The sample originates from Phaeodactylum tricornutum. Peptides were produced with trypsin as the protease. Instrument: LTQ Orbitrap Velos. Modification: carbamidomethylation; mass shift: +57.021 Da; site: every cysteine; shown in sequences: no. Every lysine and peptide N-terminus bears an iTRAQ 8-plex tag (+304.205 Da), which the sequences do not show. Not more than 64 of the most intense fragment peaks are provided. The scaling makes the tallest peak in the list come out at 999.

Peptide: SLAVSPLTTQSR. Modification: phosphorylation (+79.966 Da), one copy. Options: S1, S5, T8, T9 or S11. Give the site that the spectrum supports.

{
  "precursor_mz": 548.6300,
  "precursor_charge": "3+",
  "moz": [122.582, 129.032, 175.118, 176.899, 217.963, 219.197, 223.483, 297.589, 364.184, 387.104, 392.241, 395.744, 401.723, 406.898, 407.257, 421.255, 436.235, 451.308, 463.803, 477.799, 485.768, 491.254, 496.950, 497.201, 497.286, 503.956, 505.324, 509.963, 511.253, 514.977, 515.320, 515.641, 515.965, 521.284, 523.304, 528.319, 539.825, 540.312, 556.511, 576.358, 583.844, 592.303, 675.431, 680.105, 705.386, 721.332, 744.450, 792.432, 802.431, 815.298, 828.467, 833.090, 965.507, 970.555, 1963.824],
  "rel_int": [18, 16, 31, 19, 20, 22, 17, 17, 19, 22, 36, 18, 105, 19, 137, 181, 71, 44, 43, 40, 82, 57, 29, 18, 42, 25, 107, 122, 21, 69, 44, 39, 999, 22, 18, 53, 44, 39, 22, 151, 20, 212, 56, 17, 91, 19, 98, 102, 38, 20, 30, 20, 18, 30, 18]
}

The residue carrying it is S5: SLAVS(ph)PLTTQSR. Looking at y7++ at 401.723, y5 at 592.303 and y6 at 705.386, the match is with S5, not with T8. b2 at 505.324, b3 at 576.358 and b4 at 675.431: consistent with S5, not with S1. The fragment evidence, y7++ at 401.723, y5 at 592.303 and y6 at 705.386, agrees with S5 but not with T9.

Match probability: 99%
Ions assigned:
  175.12 y1
  491.25 y4
  592.30 y5
  705.39 y6
  802.43 y7
  401.72 y7++
  392.24 b1
  505.32 b2
  576.36 b3
  675.43 b4
  436.24 y8-H3PO4++
  485.77 y9-H3PO4++
  521.28 y10-H3PO4++
  744.45 b5-H3PO4
  515.97 parent-H3PO4+++